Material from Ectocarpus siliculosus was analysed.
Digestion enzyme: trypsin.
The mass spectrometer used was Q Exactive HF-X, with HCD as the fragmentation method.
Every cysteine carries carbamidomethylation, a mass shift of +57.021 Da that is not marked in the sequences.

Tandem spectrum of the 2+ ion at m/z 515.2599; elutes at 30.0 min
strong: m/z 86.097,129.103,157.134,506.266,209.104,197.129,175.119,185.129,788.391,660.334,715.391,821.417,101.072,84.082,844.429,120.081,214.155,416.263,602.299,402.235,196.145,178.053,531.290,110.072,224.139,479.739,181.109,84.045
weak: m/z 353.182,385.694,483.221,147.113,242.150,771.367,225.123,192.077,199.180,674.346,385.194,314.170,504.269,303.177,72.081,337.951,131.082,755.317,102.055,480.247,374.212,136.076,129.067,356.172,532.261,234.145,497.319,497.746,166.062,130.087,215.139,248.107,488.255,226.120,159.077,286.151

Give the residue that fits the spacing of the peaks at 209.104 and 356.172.
Delta = 147.068; match: phenylalanine (F) (residue mass 147.068).

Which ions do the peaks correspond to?
imm. E-H2O 84.045, imm. L/I 86.097, imm. E 102.055, imm. H 110.072, imm. F 120.081, y1 175.119, a2 181.109, b2 209.104, int(ALG) 242.150, int(EAL) 314.170, b3 356.172, y4 416.263, y8++ 479.739, y6 674.346, y7 821.417

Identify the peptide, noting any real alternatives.
AHFEEALGR
Confidence: very strong, 98%
Not ruled out: none

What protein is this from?
Flagellar associated protein (Esi_0057_0096, D7G4L0), residues 864 to 872.

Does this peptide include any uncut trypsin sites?
No.

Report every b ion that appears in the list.
b2 and b3.